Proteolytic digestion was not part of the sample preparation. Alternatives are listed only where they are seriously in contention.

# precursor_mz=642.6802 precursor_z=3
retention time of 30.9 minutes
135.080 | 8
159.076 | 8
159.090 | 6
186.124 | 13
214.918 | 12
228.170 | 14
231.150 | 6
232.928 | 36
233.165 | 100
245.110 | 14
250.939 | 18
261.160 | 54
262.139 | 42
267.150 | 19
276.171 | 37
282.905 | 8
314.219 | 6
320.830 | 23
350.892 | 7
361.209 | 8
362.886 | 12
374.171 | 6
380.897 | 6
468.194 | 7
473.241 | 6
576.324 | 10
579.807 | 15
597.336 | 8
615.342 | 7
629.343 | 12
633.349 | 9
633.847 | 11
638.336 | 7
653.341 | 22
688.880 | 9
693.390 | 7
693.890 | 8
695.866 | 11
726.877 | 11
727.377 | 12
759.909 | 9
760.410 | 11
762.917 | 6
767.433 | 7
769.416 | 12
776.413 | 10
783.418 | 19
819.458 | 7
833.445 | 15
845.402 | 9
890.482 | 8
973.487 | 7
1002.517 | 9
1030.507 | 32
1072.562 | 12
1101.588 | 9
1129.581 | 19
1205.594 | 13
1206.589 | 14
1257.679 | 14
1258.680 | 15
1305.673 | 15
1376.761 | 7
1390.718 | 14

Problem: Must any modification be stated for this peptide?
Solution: None.

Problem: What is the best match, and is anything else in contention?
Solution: IFFKGKWERPFEVKD
Match confidence: very high

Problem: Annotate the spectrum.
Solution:
159.090 → immonium W
233.165 → a_2
245.110 → y_2-NH3
261.160 → b_2
262.139 → y_2
314.219 → int(KGK)
361.209 → y_3
374.171 → int(PFE)
473.241 → int(PFEV)
576.324 → b_5-NH3
695.866 → y_11++
759.909 → y_12++
760.410 → y_12++ M+1
783.418 → b_12++
833.445 → y_13++
890.482 → y_7
1205.594 → y_9
1206.589 → y_9 M+1
1390.718 → y_11